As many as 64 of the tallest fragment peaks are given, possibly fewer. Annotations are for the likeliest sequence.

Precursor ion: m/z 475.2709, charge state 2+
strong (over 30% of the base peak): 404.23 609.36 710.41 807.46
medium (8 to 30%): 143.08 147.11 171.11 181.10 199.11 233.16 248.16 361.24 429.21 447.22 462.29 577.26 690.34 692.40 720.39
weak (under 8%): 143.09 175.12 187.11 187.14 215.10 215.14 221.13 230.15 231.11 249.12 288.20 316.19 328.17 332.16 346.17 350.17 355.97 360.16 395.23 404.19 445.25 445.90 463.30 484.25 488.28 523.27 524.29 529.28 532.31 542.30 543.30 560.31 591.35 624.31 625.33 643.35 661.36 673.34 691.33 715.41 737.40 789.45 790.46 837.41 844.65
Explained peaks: b2 at 143.08 | y1 at 147.11 | int(PT-CO) at 171.11 | int(PT-H2O) at 181.10 | int(TL-CO) at 187.14 | int(PT) at 199.11 | int(TL) at 215.14 | int(TF-CO) at 221.13 | y2-H2O at 230.15 | int(TF-H2O) at 231.11 | y2 at 248.16 | int(TF) at 249.12 | int(TLT) at 316.19 | int(PTF-H2O) at 328.17 | int(TFT-H2O) at 332.16 | int(PTF) at 346.17 | int(TFT) at 350.17 | y3 at 361.24 | y7-H2O^2 at 395.23 | y7^2 at 404.23 | int(PTFT) at 447.22 | y4 at 462.29 | int(PTFTL) at 560.31 | y5-H2O at 591.35 | y5 at 609.36 | int(PTFTLT) at 661.36 | y6-H2O at 692.40 | y6 at 710.41 | y7-H2O at 789.45 | y7-H2O M+1 at 790.46 | y7 at 807.46
Proposed sequence: AAPTFTLTK
How sure: near certain
Molecular formula: C44H72N10O13
Backbone bonds with an ion: 7 of 8
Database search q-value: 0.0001
From protein: Lipoprotein (B9G79_09185, A0A1Z3N8E2)
Protein's organism: Bdellovibrio bacteriovorus
Precursor neutral mass: 948.527 Da

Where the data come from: Experimental condition: organism: Bdellovibrio bacteriovorus; material: cells; extract: whole cell extract; method: Q Exactive, HCD, 120 min gradient. The peptides come from proteins digested with trypsin. Which fragmentation method? HCD.